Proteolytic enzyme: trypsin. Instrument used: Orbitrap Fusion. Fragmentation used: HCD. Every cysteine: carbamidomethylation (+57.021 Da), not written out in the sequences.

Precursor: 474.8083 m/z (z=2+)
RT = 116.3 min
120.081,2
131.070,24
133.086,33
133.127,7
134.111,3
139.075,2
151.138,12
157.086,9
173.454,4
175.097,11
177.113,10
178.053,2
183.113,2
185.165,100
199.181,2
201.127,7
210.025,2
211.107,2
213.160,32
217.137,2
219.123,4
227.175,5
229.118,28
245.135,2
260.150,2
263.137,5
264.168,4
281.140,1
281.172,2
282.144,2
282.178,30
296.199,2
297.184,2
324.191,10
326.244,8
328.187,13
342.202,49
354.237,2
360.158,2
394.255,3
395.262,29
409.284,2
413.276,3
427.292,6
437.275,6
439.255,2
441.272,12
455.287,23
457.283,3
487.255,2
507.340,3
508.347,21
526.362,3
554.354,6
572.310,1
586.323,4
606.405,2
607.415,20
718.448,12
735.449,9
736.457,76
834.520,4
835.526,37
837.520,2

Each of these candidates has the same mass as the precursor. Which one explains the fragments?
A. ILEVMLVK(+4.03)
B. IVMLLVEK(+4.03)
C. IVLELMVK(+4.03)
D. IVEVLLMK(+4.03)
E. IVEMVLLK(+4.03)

Chosen: D (IVEVLLMK(+4.03)). The b and y ions that match come to 5 for A, 5 for B, 6 for C, 11 for D and 7 for E.

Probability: 99%
Assignments: 185.165 -> a2, 736.457 -> y6, 342.202 -> b3, 835.526 -> y7, 213.160 -> b2, 282.178 -> y2, 395.262 -> y3, 229.118 -> internal VE, 455.287 -> internal EVLL, 508.347 -> y4, 607.415 -> y5, 328.187 -> internal VEV, 441.272 -> b4, 718.448 -> y6-H2O, 151.138 -> y1, 324.191 -> b3-H2O, 326.244 -> internal VLL, 133.127 -> y1-H2O, 554.354 -> b5, 227.175 -> internal LL, 264.168 -> y2-H2O, 526.362 -> a5, 457.283 -> internal VLLM, 134.111 -> y1-NH3, 413.276 -> a4, 199.181 -> internal LL-CO, 211.107 -> internal VE-H2O